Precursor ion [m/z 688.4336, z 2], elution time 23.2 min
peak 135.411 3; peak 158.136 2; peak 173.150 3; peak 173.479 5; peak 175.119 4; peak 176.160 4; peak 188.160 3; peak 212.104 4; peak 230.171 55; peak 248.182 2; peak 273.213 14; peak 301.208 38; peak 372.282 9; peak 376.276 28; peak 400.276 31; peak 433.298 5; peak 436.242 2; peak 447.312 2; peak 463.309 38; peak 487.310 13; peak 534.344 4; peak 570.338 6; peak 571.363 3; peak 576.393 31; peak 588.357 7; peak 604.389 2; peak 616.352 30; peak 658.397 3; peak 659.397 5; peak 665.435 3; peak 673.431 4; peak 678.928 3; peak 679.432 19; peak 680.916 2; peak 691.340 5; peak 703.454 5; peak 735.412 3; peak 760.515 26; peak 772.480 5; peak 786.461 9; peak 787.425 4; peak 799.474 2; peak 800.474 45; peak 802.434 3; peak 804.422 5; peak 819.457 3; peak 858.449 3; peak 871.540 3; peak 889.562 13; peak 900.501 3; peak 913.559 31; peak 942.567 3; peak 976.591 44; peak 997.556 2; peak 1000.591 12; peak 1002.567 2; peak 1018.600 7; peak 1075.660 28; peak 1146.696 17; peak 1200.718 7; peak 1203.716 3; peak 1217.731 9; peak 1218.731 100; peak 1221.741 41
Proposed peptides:
#1 [+229.1629]-AVSEALLSK[+229.1629] - secure
Elemental formula: C56[13C]8H112N12[15N]2O18; Precursor error: +2.8 ppm; Bond coverage: 7 of 8; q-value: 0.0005; Protein: 6-phosphogluconolactonase (CHLRE_01g034400v5, A0A2K3E6Y0); Position in protein: 192-200; Measured neutral mass: 1374.853 Da; Residues whose order the peaks leave open: A5-L6
Marked peaks:
m/z 230.171: intact tag
m/z 273.213: a1
m/z 301.208: b1
m/z 372.282: a2
m/z 376.276: y1
m/z 400.276: b2
m/z 463.309: y2
m/z 487.310: b3
m/z 576.393: y3
m/z 588.357: a4
m/z 616.352: b4
m/z 679.432: precursor-H2O^2
m/z 760.515: y5
m/z 772.480: a6
m/z 800.474: b6
m/z 871.540: y6-H2O
m/z 889.562: y6
m/z 913.559: b7
m/z 976.591: y7
m/z 1000.591: b8
m/z 1075.660: y8

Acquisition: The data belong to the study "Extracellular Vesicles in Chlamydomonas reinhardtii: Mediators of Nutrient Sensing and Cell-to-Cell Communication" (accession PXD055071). Sample organism: Chlamydomonas reinhardtii. Sample conditions: material: extracellular vesicles from culture medium. enzyme=trypsin. Spectra were acquired by HCD fragmentation; the instrument was Orbitrap Fusion.